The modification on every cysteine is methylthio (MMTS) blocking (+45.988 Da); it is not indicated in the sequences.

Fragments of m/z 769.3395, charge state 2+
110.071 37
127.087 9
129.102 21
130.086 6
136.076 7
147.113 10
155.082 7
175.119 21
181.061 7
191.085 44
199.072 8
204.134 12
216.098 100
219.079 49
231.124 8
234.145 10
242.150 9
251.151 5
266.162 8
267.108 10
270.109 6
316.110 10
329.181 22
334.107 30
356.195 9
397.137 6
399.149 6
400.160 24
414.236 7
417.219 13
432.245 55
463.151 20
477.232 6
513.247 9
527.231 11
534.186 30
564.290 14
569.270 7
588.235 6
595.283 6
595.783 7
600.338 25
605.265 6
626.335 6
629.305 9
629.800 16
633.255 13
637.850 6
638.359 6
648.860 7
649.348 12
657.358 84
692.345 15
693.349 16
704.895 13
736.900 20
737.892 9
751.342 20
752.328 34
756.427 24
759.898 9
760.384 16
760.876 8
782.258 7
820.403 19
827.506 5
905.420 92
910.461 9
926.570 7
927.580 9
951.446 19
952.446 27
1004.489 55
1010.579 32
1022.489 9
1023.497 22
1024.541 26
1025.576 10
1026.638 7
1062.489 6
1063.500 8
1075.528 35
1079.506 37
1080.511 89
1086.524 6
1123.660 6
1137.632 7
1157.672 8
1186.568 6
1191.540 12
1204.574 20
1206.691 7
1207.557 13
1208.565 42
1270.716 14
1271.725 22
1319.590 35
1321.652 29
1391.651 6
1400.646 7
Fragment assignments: 147.113: y1 +K, 234.145: y2 +S, 432.245: y4 +PT, 600.338: y6 +PA, 657.358: y7 +G, 329.181: y7^2+, 756.427: y8 +V, 905.420: y9 +C, 1004.489: y10 +V, 1075.528: y11 +A, 1204.574: y12 +E, 1319.590: y13 +D, 219.079: b2 +M(ox)A, 334.107: b3 +D, 463.151: b4 +E, 534.186: b5 +A, 633.255: b6 +V, 782.258: b7 +C, 129.102: y1-18, 130.086: y1-17, 414.236: y4-18, 1186.568: y12-18, 155.082: b2-64, 270.109: b3-64, 399.149: b4-64, 191.085: a2
Possible sequences:
1. M(ox)ADEAVCVGPAPTSK (near certain)
Modifications: oxidation on M1; Formula: C62H104N16O23S3; Monoisotopic mass: 1536.6622 Da; Backbone bonds with an ion: 11 of 14; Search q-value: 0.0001; Residues the ladder does not order: M1-A2, P10-A11, P12-T13
Another precursor seems to contribute: SQLQGAMQQFNQR, 2+, precursor 768.38. Ions: 175.119: y1, 216.098: b2, 417.219: y3, 564.290: y4, 692.345: y5, 820.403: y6, 951.446: y7, 1022.489: y8, 1079.506: y9, 1207.557: y10

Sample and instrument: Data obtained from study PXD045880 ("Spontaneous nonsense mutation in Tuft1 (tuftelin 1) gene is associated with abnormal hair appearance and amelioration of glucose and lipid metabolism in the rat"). The specimen is from Rattus norvegicus. Conditions of this sample: strain: BXH6 recombinant inbred; material: liver; genotype: wild type. Protein cleavage by trypsin. Fragmentation was carried out by HCD, with Orbitrap Exploris 480 as the instrument.